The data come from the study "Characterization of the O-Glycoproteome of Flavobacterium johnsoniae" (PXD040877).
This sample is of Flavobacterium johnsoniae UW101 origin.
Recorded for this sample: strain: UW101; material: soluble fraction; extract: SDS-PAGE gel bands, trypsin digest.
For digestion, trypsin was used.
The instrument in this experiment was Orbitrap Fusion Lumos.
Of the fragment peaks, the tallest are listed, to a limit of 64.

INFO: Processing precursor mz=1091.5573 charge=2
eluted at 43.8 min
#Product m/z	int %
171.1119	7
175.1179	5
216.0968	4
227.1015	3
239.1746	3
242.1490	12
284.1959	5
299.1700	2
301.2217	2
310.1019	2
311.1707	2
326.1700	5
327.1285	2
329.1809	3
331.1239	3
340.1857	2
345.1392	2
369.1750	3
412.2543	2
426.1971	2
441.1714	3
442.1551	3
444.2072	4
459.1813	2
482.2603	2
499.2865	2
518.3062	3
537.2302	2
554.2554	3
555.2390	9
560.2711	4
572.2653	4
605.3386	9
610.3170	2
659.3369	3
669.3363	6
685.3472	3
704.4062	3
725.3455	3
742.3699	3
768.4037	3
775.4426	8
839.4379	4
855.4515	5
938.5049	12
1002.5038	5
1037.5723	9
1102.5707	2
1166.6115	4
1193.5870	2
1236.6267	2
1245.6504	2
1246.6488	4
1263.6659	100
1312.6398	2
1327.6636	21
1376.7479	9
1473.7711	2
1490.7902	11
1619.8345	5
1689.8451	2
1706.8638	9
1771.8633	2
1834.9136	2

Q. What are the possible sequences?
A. AVIQSENLPEVYAVSFLM(+15.99)R
P(correct): 99%

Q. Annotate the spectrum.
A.
* 171.1119 = b2
* 175.1179 = y1
* 284.1959 = b3
* 311.1707 = internal-IQS-H2O
* 326.1700 = internal-PEV
* 327.1285 = internal-QSE-H2O
* 329.1809 = internal-IQS
* 331.1239 = internal-SEN
* 340.1857 = internal-LPE
* 345.1392 = internal-QSE
* 412.2543 = b4
* 444.2072 = internal-SENL
* 459.1813 = internal-QSEN
* 482.2603 = b5-NH3
* 499.2865 = b5
* 518.3062 = y4-CH4SO
* 560.2711 = internal-PEVYA
* 605.3386 = y5-CH4SO
* 610.3170 = b6-H2O
* 659.3369 = internal-PEVYAV
* 669.3363 = y5
* 704.4062 = y6-CH4SO
* 725.3455 = b7-NH3
* 742.3699 = b7
* 768.4037 = y6
* 775.4426 = y7-CH4SO
* 839.4379 = y7
* 855.4515 = b8
* 938.5049 = y8-CH4SO
* 1002.5038 = y8
* 1037.5723 = y9-CH4SO
* 1166.6115 = y10-CH4SO
* 1263.6659 = y11-CH4SO
* 1327.6636 = y11
* 1376.7479 = y12-CH4SO
* 1490.7902 = y13-CH4SO
* 1619.8345 = y14-CH4SO
* 1706.8638 = y15-CH4SO
* 1834.9136 = y16-CH4SO

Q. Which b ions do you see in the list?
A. b2, b3, b4, b5, b7 and b8.

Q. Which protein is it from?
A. histidine kinase (Fjoh_3936, A5FCX0), residues 619 to 637.

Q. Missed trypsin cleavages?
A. It has none.

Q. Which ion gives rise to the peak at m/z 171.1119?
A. The ion b2 accounts for m/z 171.1119: the first 2 residues (AV), charge 1+.